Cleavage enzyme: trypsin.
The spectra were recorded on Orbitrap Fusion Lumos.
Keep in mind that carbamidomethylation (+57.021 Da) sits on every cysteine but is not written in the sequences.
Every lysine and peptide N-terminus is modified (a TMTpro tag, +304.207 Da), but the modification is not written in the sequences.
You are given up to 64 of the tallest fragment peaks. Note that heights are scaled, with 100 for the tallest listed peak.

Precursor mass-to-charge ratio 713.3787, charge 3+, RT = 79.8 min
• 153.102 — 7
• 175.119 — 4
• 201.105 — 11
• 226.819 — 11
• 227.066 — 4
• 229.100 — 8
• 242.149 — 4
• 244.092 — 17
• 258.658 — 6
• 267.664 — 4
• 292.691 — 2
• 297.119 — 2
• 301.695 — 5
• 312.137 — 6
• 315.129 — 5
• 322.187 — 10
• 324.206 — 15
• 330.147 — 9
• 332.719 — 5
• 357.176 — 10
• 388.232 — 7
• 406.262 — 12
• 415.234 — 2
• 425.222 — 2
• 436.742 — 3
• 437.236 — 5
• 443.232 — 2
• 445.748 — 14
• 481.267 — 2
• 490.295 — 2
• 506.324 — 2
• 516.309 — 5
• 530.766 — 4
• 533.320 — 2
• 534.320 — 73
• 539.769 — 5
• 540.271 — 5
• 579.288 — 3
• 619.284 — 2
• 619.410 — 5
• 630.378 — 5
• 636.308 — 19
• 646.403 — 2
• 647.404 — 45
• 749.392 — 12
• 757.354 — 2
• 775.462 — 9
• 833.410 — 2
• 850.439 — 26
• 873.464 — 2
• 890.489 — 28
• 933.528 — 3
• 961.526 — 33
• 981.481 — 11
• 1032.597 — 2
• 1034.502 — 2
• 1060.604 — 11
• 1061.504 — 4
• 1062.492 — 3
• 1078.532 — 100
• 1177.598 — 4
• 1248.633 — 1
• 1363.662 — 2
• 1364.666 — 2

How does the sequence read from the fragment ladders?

Given a precursor m/z of 713.3787 and a charge of 3+, the neutral mass equals 2137.114 Da.

y series, read from the C-terminus, starting from water plus a proton (19.018):
y1 175.119: +156.101 = R
y2 322.187: +147.068 = F
y4 579.288: +257.101 = a mass that would fit A + W, or C(+57.02) + P, or E + Q
y5 636.308: +57.020 = G
y6 749.392: +113.084 = L/I
y7 850.439: +101.047 = T
y8 981.481: +131.042 = M
y9 1078.532: +97.051 = P
y10 1177.598: +99.066 = V
y11 1248.633: +71.035 = A
y12 1363.662: +115.029 = D
Subtract the last y ion from the whole peptide (MH+): 774.46 = an unresolved gap

b series, N-terminal residue first, counted from a proton (1.007):
b1 406.262: +405.255 = T with the terminal +304.21
b2 534.320: +128.058 = Q
b3 647.404: +113.084 = L/I
b4 775.462: +128.058 = Q
b5 890.489: +115.027 = D
b6 961.526: +71.037 = A

Sequence with mass gaps: TQLQDAVPMTLG<gap 257.101>FR. Leu and Ile weigh the same, so both are written L.

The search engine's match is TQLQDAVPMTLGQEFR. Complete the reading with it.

Gap 257.101 -> QE (257.101)
Total: 2137.116 Da calculated, 2137.114 Da from the precursor.

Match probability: 0.99
Peaks accounted for: {"1078.532": "y9", "534.320": "b2", "647.404": "b3", "961.526": "b6", "890.489": "b5", "850.439": "y7", "636.308": "y5", "244.092": "internal-QD", "749.392": "y6", "406.262": "b1", "981.481": "y8", "201.105": "internal-PM-CO", "357.176": "internal-LQD", "322.187": "y2", "330.147": "internal-PMT", "775.462": "b4", "229.100": "internal-PM", "312.137": "internal-PMT-H2O", "516.309": "b2-H2O", "630.378": "b3-NH3", "315.129": "internal-QDA", "540.271": "y9++ isotope", "539.769": "y9++", "619.410": "a3", "175.119": "y1", "1177.598": "y10", "1061.504": "y9-NH3", "242.149": "internal-QL", "530.766": "y9-H2O++", "579.288": "y4", "933.528": "a6", "506.324": "a2", "1364.666": "y12 isotope", "833.410": "y7-NH3", "1363.662": "y12", "619.284": "y5-NH3", "443.232": "internal-PMTL", "873.464": "b5-NH3", "1248.633": "y11"}